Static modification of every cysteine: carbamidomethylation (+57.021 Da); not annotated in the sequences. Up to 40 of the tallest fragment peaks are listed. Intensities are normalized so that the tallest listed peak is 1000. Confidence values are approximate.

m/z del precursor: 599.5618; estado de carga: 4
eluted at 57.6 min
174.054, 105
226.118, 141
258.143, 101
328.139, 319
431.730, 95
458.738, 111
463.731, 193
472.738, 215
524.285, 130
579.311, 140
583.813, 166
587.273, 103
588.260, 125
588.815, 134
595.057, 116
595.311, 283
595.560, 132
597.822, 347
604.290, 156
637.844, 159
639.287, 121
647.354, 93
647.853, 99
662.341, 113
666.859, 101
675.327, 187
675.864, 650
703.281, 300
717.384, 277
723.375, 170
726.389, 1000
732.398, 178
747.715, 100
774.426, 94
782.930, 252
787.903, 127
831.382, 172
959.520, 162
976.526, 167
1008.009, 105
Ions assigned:
y7 723.375
y9 976.526
y10++ 524.285
y11++ 597.822
y12++ 647.354
y13++ 675.864
y14++ 726.389
y15++ 782.930
b2 328.139
b4 588.260
b5 703.281
b6 831.382
b7++ 472.738
b18++ 1008.009
y8-NH3++ 431.730
y11-H2O++ 588.815
y13-H2O++ 666.859
y14-H2O++ 717.384
y15-NH3++ 774.426
b5-CH4SO 639.287
b7-H2O++ 463.731
p-H2O++++ 595.057
p-NH3++++ 595.311
int. TGV 258.143
p-NH3++++ 13C 595.560
y12++ 13C 647.853
Likeliest peptide: HW[+3.9949]M[+15.9949]LDKLTGVFAPRPSTGPHK
Probability correct: 90%
Competing matches: none
Modifications: oxidation to kynurenine on W2 and oxidation on M3 | Mass error: -3.6 ppm | Matched intensity: 75% | Bonds covered: 12 of 20 | From protein: Small ribosomal subunit protein eS4 (Rps4x, P62702) | Location: 17-37 | Order taken from the database: H1-W2, M3-L4, P13-R14, P15-G18, P19-K21

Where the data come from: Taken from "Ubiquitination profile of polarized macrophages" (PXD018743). organism=Mus musculus. Recorded for this sample: material: macrophages; treatment: vehicle (PBS); extract: K-ε-GG ubiquitin remnant peptide enrichment. Proteins were digested with trypsin. Peptides were fragmented with HCD and the spectra were recorded on Q Exactive.